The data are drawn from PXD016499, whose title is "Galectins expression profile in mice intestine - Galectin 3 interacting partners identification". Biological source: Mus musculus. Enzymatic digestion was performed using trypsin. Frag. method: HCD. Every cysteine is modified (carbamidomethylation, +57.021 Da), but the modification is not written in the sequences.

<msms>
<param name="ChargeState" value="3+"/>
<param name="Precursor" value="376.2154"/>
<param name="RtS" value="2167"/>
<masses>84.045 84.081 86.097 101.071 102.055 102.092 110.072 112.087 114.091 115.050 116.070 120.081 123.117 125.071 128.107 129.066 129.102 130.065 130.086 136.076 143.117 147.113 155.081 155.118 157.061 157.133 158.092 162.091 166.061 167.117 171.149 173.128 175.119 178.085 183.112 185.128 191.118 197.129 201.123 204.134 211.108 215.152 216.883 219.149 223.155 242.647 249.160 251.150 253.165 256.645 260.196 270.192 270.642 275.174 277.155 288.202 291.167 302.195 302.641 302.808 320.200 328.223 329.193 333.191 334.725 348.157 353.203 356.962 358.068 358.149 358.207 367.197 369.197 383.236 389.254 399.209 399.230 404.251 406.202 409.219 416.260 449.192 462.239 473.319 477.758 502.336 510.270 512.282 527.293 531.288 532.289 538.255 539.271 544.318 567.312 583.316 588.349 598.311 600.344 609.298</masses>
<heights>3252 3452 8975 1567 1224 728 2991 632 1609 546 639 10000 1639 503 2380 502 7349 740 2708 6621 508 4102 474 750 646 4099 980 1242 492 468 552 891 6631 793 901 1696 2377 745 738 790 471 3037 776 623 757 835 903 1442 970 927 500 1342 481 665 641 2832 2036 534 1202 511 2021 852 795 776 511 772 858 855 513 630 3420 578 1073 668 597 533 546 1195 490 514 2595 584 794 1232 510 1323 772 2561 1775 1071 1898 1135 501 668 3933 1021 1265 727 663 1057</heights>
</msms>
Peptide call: not identified